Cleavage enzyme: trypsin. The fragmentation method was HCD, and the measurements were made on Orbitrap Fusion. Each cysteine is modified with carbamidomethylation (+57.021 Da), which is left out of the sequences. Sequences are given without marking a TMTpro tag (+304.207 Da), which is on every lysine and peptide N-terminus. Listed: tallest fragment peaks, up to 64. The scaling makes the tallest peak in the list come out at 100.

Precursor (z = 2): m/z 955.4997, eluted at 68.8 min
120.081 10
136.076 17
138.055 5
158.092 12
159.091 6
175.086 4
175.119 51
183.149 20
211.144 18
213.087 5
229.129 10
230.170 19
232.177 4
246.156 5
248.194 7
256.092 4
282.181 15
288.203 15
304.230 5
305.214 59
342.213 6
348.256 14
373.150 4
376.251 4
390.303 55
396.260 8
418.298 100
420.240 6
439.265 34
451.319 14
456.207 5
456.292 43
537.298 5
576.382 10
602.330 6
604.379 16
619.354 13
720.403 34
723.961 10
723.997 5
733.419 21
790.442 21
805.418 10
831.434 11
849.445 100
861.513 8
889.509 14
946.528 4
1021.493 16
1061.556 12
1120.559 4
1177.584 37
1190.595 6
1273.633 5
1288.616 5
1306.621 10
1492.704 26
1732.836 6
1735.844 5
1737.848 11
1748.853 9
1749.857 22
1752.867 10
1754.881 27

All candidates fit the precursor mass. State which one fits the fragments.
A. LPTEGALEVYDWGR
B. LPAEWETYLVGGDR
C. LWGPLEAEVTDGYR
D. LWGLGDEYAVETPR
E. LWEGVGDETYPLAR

Option E. Looking at matched b and y ions, we get 3 for A, 3 for B, 5 for C, 6 for D and 19 for E.

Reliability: 99%
Labelled peaks: y1 at 175.119; y2 at 246.156; y4 at 456.292; y5 at 619.354; y6 at 720.403; y7 at 849.445; y9 at 1021.493; y10 at 1120.559; y11 at 1177.584; y12 at 1306.621; y13 at 1492.704; b1 at 418.298; b2 at 604.379; b3 at 733.419; b4 at 790.442; b5 at 889.509; b6 at 946.528; b7 at 1061.556; b8 at 1190.595; y1-NH3 at 158.092; y2-NH3 at 229.129; y3-NH3 at 342.213; y4-NH3 at 439.265; y5-NH3 at 602.330; y7-H2O at 831.434; y12-H2O at 1288.616; b9-H2O at 1273.633; a1 at 390.303; a2 at 576.382; a5 at 861.513; int(PL-CO) at 183.149; int(PL) at 211.144; int(PLA) at 282.181; int(WEG) at 373.150; immonium Y at 136.076; immonium W at 159.091; cleaved tag at 305.214